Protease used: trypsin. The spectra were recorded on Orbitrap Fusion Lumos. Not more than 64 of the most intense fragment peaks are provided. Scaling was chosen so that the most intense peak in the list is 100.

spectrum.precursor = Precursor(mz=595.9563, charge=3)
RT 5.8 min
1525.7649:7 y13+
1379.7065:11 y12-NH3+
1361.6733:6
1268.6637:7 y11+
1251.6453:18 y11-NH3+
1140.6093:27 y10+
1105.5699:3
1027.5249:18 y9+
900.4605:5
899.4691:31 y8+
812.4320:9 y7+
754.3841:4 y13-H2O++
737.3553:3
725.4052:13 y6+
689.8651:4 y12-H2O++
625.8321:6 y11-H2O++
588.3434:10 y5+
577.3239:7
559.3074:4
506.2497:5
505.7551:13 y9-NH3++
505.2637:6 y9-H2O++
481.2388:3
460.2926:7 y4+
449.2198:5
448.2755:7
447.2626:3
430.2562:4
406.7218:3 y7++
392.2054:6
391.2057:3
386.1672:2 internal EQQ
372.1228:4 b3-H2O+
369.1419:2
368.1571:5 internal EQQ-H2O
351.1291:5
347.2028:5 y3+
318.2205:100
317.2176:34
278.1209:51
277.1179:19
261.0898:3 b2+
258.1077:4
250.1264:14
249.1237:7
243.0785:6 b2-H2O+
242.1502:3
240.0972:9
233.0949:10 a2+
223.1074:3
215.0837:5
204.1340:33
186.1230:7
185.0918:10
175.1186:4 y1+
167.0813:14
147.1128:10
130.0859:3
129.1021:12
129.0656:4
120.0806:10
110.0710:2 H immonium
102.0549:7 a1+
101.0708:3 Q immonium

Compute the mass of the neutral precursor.
Using (m/z − 1.00728) × 3, the mass is 1784.847 Da.

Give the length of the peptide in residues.
Length: 15 residues.

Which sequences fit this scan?
EMEQQLQSSHQLTAR
Match probability: 99%
Other candidates: none in contention

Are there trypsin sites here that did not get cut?
No, none.

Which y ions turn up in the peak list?
y1, y3, y4, y5, y6, y7, y8, y9, y10, y11 and y13.

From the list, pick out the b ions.
b2.

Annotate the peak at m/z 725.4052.
mz=725.4052; ion=y6+; description=the last 6 residues (HQLTAR), charge 1+